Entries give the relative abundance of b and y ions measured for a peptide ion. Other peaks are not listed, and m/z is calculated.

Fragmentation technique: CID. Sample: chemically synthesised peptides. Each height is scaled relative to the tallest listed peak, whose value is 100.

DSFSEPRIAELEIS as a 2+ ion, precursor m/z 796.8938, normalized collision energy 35
348.1765(3) (y3+),
437.1667(2) (b4+),
461.2606(5) (y4+),
465.7664(1) (y8++),
566.2093(4) (b5+),
566.7671(2) (b10++),
590.3032(4) (y5+),
622.3301(1) (y11++),
623.3091(10) (b11++),
661.3403(1) (y6+),
687.8304(98) (b12++),
695.8643(3) (y12++),
739.3803(4) (y13++),
744.3724(100) (b13++),
774.4244(6) (y7+),
932.4472(4) (b8+),
1003.4843(5) (b9+),
1027.5782(20) (y9+),
1132.5270(8) (b10+),
1156.6208(1) (y10+),
1243.6528(1) (y11+),
1245.6110(11) (b11+),
1374.6536(19) (b12+)

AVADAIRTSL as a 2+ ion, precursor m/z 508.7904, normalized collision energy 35
171.1128(24) (b2+),
219.1339(8) (y2+),
242.1499(12) (b3+),
320.1816(14) (y3+),
349.2032(2) (b7++),
357.1768(16) (b4+),
399.7271(9) (b8++),
423.7376(27) (y8++),
428.2140(31) (b5+),
443.2431(70) (b9++),
473.2718(3) (y9++),
476.2827(67) (y4+),
541.2980(34) (b6+),
589.3668(53) (y5+),
660.4039(26) (y6+),
697.3992(31) (b7+),
775.4308(35) (y7+),
798.4468(16) (b8+),
846.4680(100) (y8+),
885.4789(23) (b9+)

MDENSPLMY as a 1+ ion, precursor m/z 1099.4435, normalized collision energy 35
313.1216(3) (y2+),
523.2585(84) (y4+),
577.1923(8) (b5+),
610.2905(12) (y5+),
674.2450(4) (b6+),
724.3334(5) (y6+),
787.3291(20) (b7+),
853.3760(4) (y7+),
918.3696(100) (b8+)

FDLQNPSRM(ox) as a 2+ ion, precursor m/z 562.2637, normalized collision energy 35
166.0532(5) (y1+),
263.1026(11) (b2+),
322.1544(6) (y2+),
374.6740(7) (y6++),
376.1867(13) (b3+),
409.1864(5) (y3+),
431.2160(25) (y7++),
479.7407(8) (b8++),
488.7295(7) (y8++),
504.2453(28) (b4+),
506.2391(100) (y4+),
618.2882(42) (b5+),
620.2820(68) (y5+),
715.3409(2) (b6+),
748.3406(23) (y6+),
802.3730(2) (b7+),
861.4247(13) (y7+),
958.4741(30) (b8+),
976.4517(2) (y8+)

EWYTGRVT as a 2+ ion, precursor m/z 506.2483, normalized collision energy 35
219.1339(7) (y2+),
316.1292(10) (b2+),
348.6874(28) (y6++),
375.2350(9) (y3+),
432.2565(100) (y4+),
446.7192(7) (b7++),
479.1925(9) (b3+),
533.3042(66) (y5+),
580.2402(3) (b4+),
696.3675(43) (y6+),
793.3628(1) (b6+),
892.4312(3) (b7+)

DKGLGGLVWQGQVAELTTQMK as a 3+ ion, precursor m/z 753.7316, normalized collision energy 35
244.1292(2) (b2+),
278.1533(8) (y2+),
301.1506(2) (b3+),
304.6573(2) (y5++),
361.1993(2) (y6++),
370.7187(5) (b8++),
406.2119(9) (y3+),
414.2347(8) (b4+),
425.7206(4) (y7++),
461.2391(6) (y8++),
463.7584(4) (b9++),
471.2562(11) (b5+),
507.2596(39) (y4+),
510.7733(4) (y9++),
528.2776(12) (b6+),
556.2984(9) (b11++),
574.8026(6) (y10++),
603.3134(13) (y11++),
608.3073(58) (y5+),
620.3276(39) (b12++),
641.3617(31) (b7+),
667.3427(32) (y12++),
669.8619(47) (b13++),
705.3804(66) (b14++),
721.3913(57) (y6+),
740.4301(52) (b8+),
760.3823(4) (y13++),
769.9017(42) (b15++),
809.9165(11) (y14++),
826.4437(53) (b16++),
850.4339(49) (y7+),
866.4586(4) (y15++),
876.9676(39) (b17++),
894.9693(7) (y16++),
921.4710(100) (y8+),
923.4800(33) (y17++),
926.5094(15) (b9+),
927.4915(17) (b18++),
980.0220(6) (y18++),
991.5208(25) (b19++),
1008.5328(33) (y19++),
1020.5394(35) (y9+),
1054.5680(11) (b10+),
1057.0410(89) (b20++),
1072.5802(5) (y20++),
1111.5895(5) (b11+),
1148.5980(5) (y10+),
1205.6195(14) (y11+),
1239.6481(6) (b12+),
1333.6780(3) (y12+),
1409.7535(3) (b14+)

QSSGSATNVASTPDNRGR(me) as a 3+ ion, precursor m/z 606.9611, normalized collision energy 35
258.6537(2) (y4++),
364.6935(1) (y6++),
415.2174(2) (y7++),
458.7334(3) (y8++),
494.2520(9) (y9++),
543.7861(3) (y10++),
600.8076(100) (y11++),
651.3315(17) (y12++),
686.8500(10) (y13++),
730.3660(6) (y14++),
758.8768(5) (y15++),
802.3928(11) (y16++),
815.8745(2) (b17++),
845.9088(2) (y17++)

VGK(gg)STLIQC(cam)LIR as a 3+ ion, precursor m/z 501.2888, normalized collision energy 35
157.0972(2) (b2+),
175.1190(15) (y1+),
201.1472(2) (y3++),
243.6372(3) (b4++),
281.1625(9) (y4++),
288.2030(24) (y2+),
294.1610(2) (b5++),
345.1918(40) (y5++),
350.7030(11) (b6++),
399.2350(8) (b3+),
401.2871(59) (y3+),
407.2451(31) (b7++),
458.2758(10) (y7++),
471.2744(42) (b8++),
486.2671(18) (b4+),
508.7997(2) (y8++),
551.2897(12) (b9++),
552.3157(8) (y9++),
561.3177(79) (y4+),
587.3148(9) (b5+),
607.8317(12) (b10++),
664.3738(18) (b11++),
673.3846(19) (y10++),
689.3763(100) (y5+),
700.3988(62) (b6+),
701.8954(33) (y11++),
802.4604(15) (y6+),
813.4828(25) (b7+),
941.5414(3) (b8+)

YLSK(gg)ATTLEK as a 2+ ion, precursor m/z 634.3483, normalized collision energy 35
276.1554(4) (y2+),
277.1547(15) (b2+),
364.1867(5) (b3+),
389.2395(6) (y3+),
452.7585(6) (y7++),
490.2871(16) (y4+),
496.7742(100) (b8++),
552.8166(17) (y9++),
591.3348(25) (y5+),
606.3246(20) (b4+),
662.3719(47) (y6+),
677.3617(13) (b5+),
778.4094(7) (b6+),
879.4570(5) (b7+),
904.5098(18) (y7+),
991.5419(78) (y8+),
992.5411(30) (b8+),
1104.6259(2) (y9+),
1121.5837(12) (b9+)

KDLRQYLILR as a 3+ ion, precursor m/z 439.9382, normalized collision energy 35
175.1190(3) (y1+),
257.6892(1) (y4++),
288.2030(6) (y2+),
401.2871(20) (y3+),
402.7218(6) (b6++),
403.2502(2) (y6++),
459.2638(4) (b7++),
481.3007(4) (y7++),
513.3143(1) (b4+),
514.3712(10) (y4+),
515.8058(6) (b8++),
537.8428(42) (y8++),
572.3478(2) (b9++),
595.3562(100) (y9++),
677.4344(2) (y5+),
805.4930(2) (y6+)

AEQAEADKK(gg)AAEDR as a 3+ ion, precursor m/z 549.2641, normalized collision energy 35
175.1190(3) (y1+),
201.0870(13) (b2+),
290.1459(7) (y2+),
329.1456(8) (b3+),
400.1827(7) (b4+),
402.2039(4) (y6++),
419.1885(8) (y3+),
466.2514(10) (y7++),
490.2256(21) (y4+),
523.7649(16) (y8++),
529.2253(10) (b5+),
543.2647(2) (b9++),
559.2834(14) (y9++),
561.2627(16) (y5+),
578.7833(10) (b10++),
600.2624(3) (b6+),
614.3018(14) (b11++),
623.8047(29) (y10++),
659.3233(100) (y11++),
678.8231(6) (b12++),
715.2893(32) (b7+),
723.3526(62) (y12++),
736.3366(6) (b13++),
787.8739(3) (y13++),
803.4006(2) (y6+),
843.3843(2) (b8+)